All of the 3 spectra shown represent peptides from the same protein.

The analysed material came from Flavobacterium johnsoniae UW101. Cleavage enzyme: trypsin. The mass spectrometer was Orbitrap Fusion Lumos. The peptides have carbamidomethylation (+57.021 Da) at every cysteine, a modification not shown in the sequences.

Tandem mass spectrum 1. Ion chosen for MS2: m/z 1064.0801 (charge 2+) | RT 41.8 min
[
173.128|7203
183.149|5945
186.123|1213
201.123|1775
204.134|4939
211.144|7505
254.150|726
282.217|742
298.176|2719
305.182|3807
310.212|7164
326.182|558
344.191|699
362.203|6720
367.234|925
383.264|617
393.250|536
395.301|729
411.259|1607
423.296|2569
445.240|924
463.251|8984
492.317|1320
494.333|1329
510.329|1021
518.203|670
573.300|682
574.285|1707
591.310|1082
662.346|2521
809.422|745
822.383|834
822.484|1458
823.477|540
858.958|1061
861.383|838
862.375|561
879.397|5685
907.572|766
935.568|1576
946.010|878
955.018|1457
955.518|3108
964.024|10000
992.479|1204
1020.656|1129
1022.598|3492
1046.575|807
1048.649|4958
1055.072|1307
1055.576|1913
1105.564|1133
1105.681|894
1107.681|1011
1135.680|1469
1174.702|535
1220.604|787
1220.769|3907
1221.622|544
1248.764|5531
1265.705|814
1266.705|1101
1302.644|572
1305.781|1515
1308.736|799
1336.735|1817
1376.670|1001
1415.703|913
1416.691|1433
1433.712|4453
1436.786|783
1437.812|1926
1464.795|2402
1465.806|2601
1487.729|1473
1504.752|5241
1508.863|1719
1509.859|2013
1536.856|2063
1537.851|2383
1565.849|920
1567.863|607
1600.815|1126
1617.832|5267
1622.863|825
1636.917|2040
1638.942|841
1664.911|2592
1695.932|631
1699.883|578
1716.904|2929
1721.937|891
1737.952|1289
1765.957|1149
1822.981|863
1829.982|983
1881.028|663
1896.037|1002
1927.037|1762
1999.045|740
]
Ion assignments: {"964.024": "y19++", "463.251": "y5", "211.144": "internal IP", "173.128": "a2", "310.212": "internal PIV", "362.203": "y4", "183.149": "internal IP-CO", "879.397": "y9", "1248.764": "b12", "1617.832": "y16", "1504.752": "y15", "204.134": "y2", "1433.712": "y14", "1220.769": "a12", "305.182": "y3", "1022.598": "b10", "955.518": "y19-NH3++", "1716.904": "y17", "298.176": "b3", "1465.806": "b14", "1664.911": "b16", "423.296": "internal IPIV", "662.346": "y7", "1537.851": "b15 iso1", "1536.856": "b15", "1636.917": "a16", "1509.859": "a15 iso1", "1437.812": "a14", "1055.576": "parent-NH3++", "201.123": "b2", "1927.037": "y19", "1508.863": "a15", "574.285": "y6-NH3", "411.259": "b4", "1305.781": "b13", "1487.729": "y15-NH3", "1135.680": "b11", "955.018": "y19-H2O++", "1416.691": "y14-NH3", "494.333": "internal PIVLA", "492.317": "b5-H2O", "1055.072": "parent-H2O++", "186.123": "y2-H2O", "992.479": "y10", "1765.957": "b17", "1105.564": "y11", "1600.815": "y16-NH3", "591.310": "y6", "858.958": "y17++", "510.329": "b5", "1107.681": "a11", "1829.982": "y18", "445.240": "y5-H2O", "1415.703": "y14-H2O", "1822.981": "b18", "861.383": "y9-H2O", "822.383": "y8", "907.572": "b9", "809.422": "y16++", "344.191": "y4-H2O", "573.300": "y6-H2O", "383.264": "a4", "1699.883": "y17-NH3", "862.375": "y9-NH3", "393.250": "b4-H2O"}
Candidates:
  SIPIVLAGRDLIGCAQTGTGK - 99%

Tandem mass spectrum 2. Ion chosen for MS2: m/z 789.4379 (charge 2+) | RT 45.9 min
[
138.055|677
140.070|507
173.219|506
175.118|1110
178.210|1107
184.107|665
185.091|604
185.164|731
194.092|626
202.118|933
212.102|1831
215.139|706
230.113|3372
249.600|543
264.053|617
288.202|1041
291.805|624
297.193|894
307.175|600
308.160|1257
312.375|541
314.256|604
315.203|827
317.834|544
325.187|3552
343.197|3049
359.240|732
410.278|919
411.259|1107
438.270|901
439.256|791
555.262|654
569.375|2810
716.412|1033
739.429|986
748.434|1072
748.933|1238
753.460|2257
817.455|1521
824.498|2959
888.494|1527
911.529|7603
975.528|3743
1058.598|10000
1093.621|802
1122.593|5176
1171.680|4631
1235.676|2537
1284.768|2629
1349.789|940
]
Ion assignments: {"1058.598": "y10-CH4SO", "911.529": "y9-CH4SO", "1122.593": "y10", "1171.680": "y11-CH4SO", "975.528": "y9", "325.187": "b3-H2O", "230.113": "b2", "343.197": "b3", "824.498": "y8-CH4SO", "569.375": "y5", "1284.768": "y12-CH4SO", "1235.676": "y11", "753.460": "y7-CH4SO", "212.102": "b2-H2O", "888.494": "y8", "817.455": "y7", "175.118": "y1", "288.202": "y2", "716.412": "y6", "202.118": "a2", "438.270": "b4-H2O", "315.203": "a3", "439.256": "b4-NH3", "359.240": "y3", "215.139": "internal TL"}
Candidates:
  QTLLFSATM(ox)PLAIR - 99%

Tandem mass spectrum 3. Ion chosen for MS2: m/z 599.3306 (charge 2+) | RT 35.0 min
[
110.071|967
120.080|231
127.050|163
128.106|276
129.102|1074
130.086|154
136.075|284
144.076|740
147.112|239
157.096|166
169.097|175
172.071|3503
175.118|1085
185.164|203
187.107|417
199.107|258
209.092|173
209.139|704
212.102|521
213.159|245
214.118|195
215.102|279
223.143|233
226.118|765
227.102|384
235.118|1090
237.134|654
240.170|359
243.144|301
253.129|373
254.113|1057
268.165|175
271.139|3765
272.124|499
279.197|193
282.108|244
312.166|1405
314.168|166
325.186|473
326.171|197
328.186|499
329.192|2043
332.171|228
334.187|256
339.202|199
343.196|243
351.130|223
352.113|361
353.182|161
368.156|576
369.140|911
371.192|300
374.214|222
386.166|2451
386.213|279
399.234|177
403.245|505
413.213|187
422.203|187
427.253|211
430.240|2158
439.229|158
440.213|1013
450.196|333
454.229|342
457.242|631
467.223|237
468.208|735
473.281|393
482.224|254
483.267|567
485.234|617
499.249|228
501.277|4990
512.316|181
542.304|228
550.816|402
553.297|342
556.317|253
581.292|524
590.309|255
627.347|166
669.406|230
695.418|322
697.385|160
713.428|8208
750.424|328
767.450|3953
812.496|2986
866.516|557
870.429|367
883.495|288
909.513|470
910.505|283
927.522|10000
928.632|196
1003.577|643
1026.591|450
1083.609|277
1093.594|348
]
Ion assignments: {"927.522": "y9", "713.428": "y7", "501.277": "y5", "271.139": "b3", "172.071": "b2", "812.496": "y8", "386.166": "b4", "430.240": "y4", "329.192": "y3", "312.166": "y3-NH3", "175.118": "y1", "129.102": "internal GV-CO", "254.113": "b3-NH3", "369.140": "b4-NH3", "144.076": "a2", "468.208": "b5-NH3", "457.242": "a5", "485.234": "b5", "368.156": "b4-H2O", "483.267": "y5-H2O", "581.292": "b6-NH3", "272.124": "internal GVD", "328.186": "internal DVL", "909.513": "y9-H2O", "1026.591": "y10", "187.107": "internal VD-CO", "253.129": "b3-H2O", "695.418": "y7-H2O", "243.144": "a3", "371.192": "internal GVDV", "910.505": "y9-NH3", "215.102": "internal VD", "1083.609": "y11", "199.107": "internal TP", "213.159": "internal VL", "467.223": "b5-H2O", "427.253": "internal VDVL", "185.164": "internal VL-CO", "413.213": "y4-NH3", "314.168": "internal VDV", "157.096": "internal GV", "697.385": "b7"}
Candidates:
  NGVDVLVATPGR - 99%

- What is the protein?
  DEAD-box ATP-dependent RNA helicase RhpA (Fjoh_4573, A5FB52).

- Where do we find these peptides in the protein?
  SIPIVLAGRDLIGCAQTGTGK (31-51), NGVDVLVATPGR (124-135), QTLLFSATMPLAIR (182-195).

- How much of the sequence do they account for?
  Sequence coverage: 47/415 residues, 11%.